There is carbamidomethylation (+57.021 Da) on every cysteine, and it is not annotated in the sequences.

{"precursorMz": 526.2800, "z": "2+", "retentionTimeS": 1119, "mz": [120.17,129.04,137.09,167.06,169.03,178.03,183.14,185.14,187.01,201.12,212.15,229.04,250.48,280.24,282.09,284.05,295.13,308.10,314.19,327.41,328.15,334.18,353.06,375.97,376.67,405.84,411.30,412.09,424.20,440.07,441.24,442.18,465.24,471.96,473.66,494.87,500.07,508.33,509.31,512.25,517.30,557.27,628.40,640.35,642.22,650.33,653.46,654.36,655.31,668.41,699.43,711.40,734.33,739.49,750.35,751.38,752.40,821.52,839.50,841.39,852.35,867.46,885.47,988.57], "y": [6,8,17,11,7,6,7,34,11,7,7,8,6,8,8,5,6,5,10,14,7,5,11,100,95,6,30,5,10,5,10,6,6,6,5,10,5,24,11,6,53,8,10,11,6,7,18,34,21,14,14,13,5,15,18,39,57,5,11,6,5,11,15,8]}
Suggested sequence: R[+10.0083]GEAPFAQR[+10.0083] (very strong, 99%)
Elemental formula: C32[13C]12H70N8[15N]8O13 | Intensity explained: 25% | From protein: Cytochrome c oxidase assembly factor 3 homolog, mitochondrial (COA3, Q9Y2R0) | Protein positions: 14-22 | Protein's organism: Homo sapiens | Residues the ladder does not order: G2-E3, P5-F6
Peak identities: 120.17 (imm. F), 167.06 (y1-H2O), 185.14 (y1), 295.13 (y2-H2O), 424.20 (b4), 517.30 (p-H2O++), 628.40 (y5), 640.35 (a6), 650.33 (b6-H2O), 668.41 (b6), 699.43 (y6), 711.40 (a7), 739.49 (b7), 839.50 (a8), 867.46 (b8), 885.47 (y8)

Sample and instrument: The material is from Homo sapiens. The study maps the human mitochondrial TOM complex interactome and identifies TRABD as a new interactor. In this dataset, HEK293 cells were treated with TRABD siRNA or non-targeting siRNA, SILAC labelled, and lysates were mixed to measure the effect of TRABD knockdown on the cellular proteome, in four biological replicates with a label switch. Proteolysis: trypsin. Instrument: Orbitrap Ascend; fragmentation: HCD. Fragment masses are of low resolution, good to about 0.5 m/z.